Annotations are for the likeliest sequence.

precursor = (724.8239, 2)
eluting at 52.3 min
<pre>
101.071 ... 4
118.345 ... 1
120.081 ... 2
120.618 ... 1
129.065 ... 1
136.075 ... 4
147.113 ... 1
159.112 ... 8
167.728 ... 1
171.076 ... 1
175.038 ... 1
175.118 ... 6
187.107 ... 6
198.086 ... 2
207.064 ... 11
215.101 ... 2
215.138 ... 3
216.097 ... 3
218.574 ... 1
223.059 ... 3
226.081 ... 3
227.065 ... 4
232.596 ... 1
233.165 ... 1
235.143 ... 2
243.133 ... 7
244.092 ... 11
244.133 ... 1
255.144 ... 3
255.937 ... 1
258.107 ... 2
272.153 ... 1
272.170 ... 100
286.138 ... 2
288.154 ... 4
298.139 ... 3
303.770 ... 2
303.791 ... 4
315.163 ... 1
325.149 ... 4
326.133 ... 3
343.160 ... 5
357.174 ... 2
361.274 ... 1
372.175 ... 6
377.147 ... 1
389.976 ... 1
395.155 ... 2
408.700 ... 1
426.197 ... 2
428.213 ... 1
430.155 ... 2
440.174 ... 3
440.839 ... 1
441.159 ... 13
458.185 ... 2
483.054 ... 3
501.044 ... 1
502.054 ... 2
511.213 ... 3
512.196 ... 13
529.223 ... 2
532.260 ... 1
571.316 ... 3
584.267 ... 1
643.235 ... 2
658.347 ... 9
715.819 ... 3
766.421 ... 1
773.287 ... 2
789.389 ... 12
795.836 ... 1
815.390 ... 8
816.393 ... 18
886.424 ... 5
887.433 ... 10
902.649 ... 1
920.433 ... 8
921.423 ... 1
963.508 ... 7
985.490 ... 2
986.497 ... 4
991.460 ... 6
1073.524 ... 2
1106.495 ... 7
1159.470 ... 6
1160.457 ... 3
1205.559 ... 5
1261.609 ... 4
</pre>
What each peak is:
101.07 a1
175.12 y1
187.11 internal-DV-CO
215.10 internal-DV
216.10 a2
226.08 b2-H2O
227.07 b2-NH3
244.09 b2
255.14 y2-NH3
272.17 y2
286.14 internal-VDA
315.16 a3
325.15 b3-H2O
326.13 b3-NH3
343.16 b3
440.17 b4-H2O
441.16 b4-NH3
458.19 b4
511.21 b5-H2O
512.20 b5-NH3
529.22 b5
571.32 y5
643.24 b6-NH3
658.35 y6
715.82 precursor-H2O²⁺
773.29 b7-H2O
789.39 y7
920.43 y8
991.46 y9
1106.50 y10
1159.47 b11-H2O
1160.46 b11-NH3
1205.56 y11
Potential peptides: {"QDVDAMMSLADPR": "99%"}
Mods: none | Elemental formula: C58H97N17O22S2 | Monoisotopic mass: 1447.6435 Da | Matched intensity: 60% | Bond coverage: 9 of 12 | Protein match: Calmodulin-like protein 12 (LOC116305655, A0A6P8IVY0) | Protein positions: 300-312 | Neutral mass: 1447.633 Da

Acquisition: The sample was taken from Actinia fragacea. Cleavage enzyme: trypsin. The fragmentation method was HCD, and the measurements were made on Q Exactive HF.